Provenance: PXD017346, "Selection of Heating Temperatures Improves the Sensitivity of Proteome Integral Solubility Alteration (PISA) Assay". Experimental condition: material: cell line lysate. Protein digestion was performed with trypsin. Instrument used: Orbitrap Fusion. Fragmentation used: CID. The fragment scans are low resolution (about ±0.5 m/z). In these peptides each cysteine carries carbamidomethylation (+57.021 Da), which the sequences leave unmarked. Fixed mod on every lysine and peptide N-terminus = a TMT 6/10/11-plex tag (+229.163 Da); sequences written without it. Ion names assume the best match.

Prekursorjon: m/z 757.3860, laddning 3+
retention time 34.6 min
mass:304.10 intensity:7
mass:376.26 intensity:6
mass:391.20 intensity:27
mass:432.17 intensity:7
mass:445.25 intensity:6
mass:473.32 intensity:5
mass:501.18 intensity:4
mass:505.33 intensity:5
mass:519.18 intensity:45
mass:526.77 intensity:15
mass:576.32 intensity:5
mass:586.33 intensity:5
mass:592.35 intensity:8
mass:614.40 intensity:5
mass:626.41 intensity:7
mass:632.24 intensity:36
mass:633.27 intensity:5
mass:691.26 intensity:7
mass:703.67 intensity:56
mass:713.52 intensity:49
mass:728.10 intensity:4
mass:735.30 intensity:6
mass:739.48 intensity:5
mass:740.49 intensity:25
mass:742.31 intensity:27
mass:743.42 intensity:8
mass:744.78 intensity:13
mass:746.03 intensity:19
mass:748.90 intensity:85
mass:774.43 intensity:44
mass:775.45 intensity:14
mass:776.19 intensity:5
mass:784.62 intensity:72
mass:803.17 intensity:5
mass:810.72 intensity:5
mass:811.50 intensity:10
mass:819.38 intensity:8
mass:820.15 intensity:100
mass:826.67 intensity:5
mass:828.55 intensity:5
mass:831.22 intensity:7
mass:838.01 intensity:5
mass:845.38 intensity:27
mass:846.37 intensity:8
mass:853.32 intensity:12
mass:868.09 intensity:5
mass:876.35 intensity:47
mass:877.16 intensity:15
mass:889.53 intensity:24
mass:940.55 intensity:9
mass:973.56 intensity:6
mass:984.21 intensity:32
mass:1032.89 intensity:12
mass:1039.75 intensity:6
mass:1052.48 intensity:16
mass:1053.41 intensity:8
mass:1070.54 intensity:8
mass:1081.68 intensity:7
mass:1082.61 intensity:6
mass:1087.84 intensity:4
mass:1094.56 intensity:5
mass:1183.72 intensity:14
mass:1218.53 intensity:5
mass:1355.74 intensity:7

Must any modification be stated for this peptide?
None.

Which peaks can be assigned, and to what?
304.10 is y2+ | 391.20 is y3+ | 519.18 is y4+ | 632.24 is y5+ | 774.43 is y7+ | 845.38 is y8+ | 973.56 is y9+ | 1218.53 is y11+ | 691.26 is y12++ | 473.32 is b2+ | 586.33 is b3+ | 742.31 is b5+ | 889.53 is b6+ | 1052.48 is b7+ | 526.77 is b7++ | 1183.72 is b8+ | 713.52 is b10++ | 748.90 is b11++ | 784.62 is b12++ | 820.15 is b13++ | 876.35 is b14++ | 940.55 is b15++ | 984.21 is b16++ | 501.18 is y4-H2O+ | 614.40 is y5-H2O+ | 1070.54 is y10-NH3+ | 633.27 is y5+ isotope | 743.42 is b5+ isotope | 775.45 is y7+ isotope | 846.37 is y8+ isotope | 1053.41 is b7+ isotope

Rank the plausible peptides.
1. NEIGVFYMNQAAALQSER (prob. 0.99)

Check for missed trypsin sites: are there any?
None were missed.

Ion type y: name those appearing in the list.
y2, y3, y4, y5, y7, y8, y9, y11 and y12.

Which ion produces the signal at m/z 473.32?
m/z 473.32 is identified as b2+, representing the first 2 residues (NE), charge 1+.

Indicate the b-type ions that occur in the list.
b2, b3, b5, b6, b7, b8, b10, b11, b12, b13, b14, b15 and b16.